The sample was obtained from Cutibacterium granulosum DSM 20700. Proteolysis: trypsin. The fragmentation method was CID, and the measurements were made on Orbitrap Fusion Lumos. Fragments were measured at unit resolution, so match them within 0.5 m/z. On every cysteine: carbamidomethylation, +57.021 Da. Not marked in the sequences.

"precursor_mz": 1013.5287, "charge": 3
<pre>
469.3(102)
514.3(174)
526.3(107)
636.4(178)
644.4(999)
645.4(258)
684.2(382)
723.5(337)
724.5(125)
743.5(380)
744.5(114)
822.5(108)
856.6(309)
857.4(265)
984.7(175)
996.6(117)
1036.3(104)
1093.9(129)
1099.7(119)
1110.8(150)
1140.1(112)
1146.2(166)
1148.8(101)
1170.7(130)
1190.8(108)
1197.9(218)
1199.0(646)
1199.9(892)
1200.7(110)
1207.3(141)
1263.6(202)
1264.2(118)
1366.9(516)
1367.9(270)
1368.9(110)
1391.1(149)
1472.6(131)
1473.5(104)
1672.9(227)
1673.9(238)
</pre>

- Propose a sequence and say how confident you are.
  GSNAALKPNDFVEEAEPVADKLVPMLQR
Estimated probability: 99%

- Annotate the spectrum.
  644.4 [y5], 743.5 [y6], 856.6 [y7], 984.7 [y8], 1099.7 [y9], 1170.7 [y10], 1366.9 [y12], 684.2 [y12++], 1036.3 [y18++], 1093.9 [y19++], 1199.0 [y21++], 1263.6 [y22++], 1391.1 [y25++], 514.3 [b6], 1672.9 [b16], 1148.8 [b22++], 645.4 [y5 isotope], 744.5 [y6 isotope], 1367.9 [y12 isotope], 1673.9 [b16 isotope]

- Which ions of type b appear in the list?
  b6, b16 and b22.

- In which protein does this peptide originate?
  DoxX family protein (H641_02078, U1FE81), residues 20 to 47.

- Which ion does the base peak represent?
  m/z: 644.4 | Ion: y5 | Description: the last 5 residues (PMLQR), charge 1+